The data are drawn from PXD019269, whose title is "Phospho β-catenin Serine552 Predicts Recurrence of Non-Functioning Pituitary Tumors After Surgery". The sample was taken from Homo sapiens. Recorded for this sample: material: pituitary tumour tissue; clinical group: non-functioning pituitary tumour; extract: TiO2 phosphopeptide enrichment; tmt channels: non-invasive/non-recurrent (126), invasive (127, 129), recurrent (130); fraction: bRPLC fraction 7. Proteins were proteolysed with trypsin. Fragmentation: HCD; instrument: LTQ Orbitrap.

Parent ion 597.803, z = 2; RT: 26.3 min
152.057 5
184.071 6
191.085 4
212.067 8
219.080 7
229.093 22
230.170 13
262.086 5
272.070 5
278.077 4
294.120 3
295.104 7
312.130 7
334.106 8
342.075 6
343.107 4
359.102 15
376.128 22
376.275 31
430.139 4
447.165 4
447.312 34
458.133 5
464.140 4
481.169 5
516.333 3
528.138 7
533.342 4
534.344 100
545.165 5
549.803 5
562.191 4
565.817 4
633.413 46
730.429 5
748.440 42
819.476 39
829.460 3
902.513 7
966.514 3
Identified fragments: 376.275 (y1+); 447.312 (y2+); 534.344 (y3+); 633.413 (y4+); 748.440 (y5+); 819.476 (y6+); 966.514 (y7+); 229.093 (b2+); 376.128 (b3+); 447.165 (b4+); 562.191 (b5+); 516.333 (y3-H2O+); 730.429 (y5-H2O+); 902.513 (y7-CH4SO+); 212.067 (b2-NH3+); 312.130 (b3-CH4SO+); 359.102 (b3-NH3+); 430.139 (b4-NH3+); 545.165 (b5-NH3+); 191.085 (int(M(+15.99)A-CO)); 219.080 (int(M(+15.99)A)); 262.086 (int(NM(+15.99))); 334.106 (int(M(+15.99)AD)); 230.170 (whole tag)
Sequence: NNM(+15.99)ADVSAK(+229.16) (0.99)
Monoisotopic mass: 1193.5913 Da | Matched intensity: 85% | Bond coverage: 7 of 8 | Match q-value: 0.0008 | Protein match: RUS family member 1 (RUSF1, Q96GQ5) | Location: 222-230 | Neutral mass: 1193.591 Da